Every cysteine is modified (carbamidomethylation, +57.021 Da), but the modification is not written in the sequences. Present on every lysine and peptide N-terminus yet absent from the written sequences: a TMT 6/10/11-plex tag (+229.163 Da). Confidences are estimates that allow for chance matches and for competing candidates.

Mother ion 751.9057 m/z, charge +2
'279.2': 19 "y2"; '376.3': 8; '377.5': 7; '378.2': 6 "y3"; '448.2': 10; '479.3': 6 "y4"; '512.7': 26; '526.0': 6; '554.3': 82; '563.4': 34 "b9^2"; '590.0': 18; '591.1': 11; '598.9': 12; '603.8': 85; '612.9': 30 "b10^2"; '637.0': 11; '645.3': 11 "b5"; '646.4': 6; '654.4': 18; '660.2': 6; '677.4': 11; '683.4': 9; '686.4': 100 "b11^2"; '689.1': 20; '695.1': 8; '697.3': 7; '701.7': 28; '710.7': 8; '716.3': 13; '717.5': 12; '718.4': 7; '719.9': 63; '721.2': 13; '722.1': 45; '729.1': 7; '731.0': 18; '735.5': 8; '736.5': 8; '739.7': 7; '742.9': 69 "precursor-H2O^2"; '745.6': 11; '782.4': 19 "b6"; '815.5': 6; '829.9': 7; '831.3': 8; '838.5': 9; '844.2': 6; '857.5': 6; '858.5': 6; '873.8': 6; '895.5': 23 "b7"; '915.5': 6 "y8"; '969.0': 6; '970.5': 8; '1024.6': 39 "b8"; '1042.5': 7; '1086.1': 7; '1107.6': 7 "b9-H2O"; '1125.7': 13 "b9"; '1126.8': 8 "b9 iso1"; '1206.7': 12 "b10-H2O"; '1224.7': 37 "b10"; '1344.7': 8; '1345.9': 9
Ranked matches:
  SALSGHLETVM(+15.99)L, probability 99%
Modifications: oxidation on M11; Molecular formula: C62[13C]4H112N15[15N]O21S; Matched intensity: 38%; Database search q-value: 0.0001

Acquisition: Species of origin: Rattus norvegicus. Conditions of this sample: strain: Han Wistar (RjHan:WI); time: 12 weeks on diet; diet: CDAA and CSAA animals mixed in one TMT plex. Digestion was done with trypsin. Tandem mass spectra were obtained on Orbitrap Fusion Lumos by means of CID fragmentation. Low-resolution MS/MS; allow 0.5 m/z on fragment masses.